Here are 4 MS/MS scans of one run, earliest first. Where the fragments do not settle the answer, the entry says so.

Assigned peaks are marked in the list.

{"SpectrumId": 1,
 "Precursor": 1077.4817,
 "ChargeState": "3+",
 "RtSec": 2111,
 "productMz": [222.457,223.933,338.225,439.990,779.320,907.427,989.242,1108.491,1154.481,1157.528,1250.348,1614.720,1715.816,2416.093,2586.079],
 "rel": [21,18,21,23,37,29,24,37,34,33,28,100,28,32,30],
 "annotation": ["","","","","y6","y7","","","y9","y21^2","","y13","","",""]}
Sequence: EVANEGDAMVAGGVSQTPSYLSC(cam)KC(cam)EDEVK
Conf.: 0.60
Close rivals: another sequence or form (0.40)
Observed mass: 3229.423 Da

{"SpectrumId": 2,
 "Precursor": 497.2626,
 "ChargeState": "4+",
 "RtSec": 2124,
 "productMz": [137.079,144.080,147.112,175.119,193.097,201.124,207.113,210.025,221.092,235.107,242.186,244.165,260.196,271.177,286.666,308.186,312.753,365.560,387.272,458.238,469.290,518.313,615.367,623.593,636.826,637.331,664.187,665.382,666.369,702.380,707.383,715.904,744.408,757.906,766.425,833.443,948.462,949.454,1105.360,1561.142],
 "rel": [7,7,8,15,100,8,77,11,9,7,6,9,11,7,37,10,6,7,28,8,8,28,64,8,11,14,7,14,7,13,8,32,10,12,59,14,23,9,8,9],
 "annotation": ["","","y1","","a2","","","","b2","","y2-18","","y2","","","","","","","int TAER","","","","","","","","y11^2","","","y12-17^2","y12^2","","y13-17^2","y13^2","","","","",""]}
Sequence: GYSFTTTAEREIVRDIK
Conf.: 0.90
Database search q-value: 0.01 | Observed mass: 1985.021 Da
Another precursor seems to contribute: VSDLKDMSPMVLR (3+), giving y1 = 175.119; y3 = 387.272; y4 = 518.313; y5 = 615.367; y8 = 948.462

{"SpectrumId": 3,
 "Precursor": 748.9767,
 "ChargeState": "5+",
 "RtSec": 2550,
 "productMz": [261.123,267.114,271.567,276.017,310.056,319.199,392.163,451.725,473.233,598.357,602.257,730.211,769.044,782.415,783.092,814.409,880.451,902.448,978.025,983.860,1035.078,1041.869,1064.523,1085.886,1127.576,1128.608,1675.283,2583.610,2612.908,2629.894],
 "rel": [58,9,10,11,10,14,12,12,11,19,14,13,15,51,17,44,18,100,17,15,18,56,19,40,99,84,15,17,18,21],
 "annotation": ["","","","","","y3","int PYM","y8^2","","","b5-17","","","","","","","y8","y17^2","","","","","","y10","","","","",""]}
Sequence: INPYMSSPC(cam)HIEMILTEKEQIVPKPEEEVATK
Conf.: 0.60
Close rivals: another sequence or form (0.40)
Observed mass: 3739.847 Da

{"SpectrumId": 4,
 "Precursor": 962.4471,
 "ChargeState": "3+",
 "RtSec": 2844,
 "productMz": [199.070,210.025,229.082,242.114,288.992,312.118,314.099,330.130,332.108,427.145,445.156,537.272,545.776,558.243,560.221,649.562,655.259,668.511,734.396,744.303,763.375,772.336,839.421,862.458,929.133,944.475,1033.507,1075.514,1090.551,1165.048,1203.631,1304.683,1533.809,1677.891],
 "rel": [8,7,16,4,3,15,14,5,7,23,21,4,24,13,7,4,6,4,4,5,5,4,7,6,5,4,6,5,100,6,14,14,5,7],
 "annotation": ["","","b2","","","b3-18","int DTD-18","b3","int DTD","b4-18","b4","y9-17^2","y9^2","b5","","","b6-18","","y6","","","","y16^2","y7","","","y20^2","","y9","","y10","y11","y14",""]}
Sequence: (ac)-ADTDLDFTTGESGASATIPMQC(cam)SALRK
Conf.: 0.90
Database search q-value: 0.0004 | Observed mass: 2884.319 Da

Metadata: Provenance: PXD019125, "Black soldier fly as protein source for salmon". Origin (species): Salmo salar. Sample details: material: skin mucus; time: 7 weeks of feeding. Proteins were digested with trypsin. Spectra were recorded on Q Exactive using HCD fragmentation.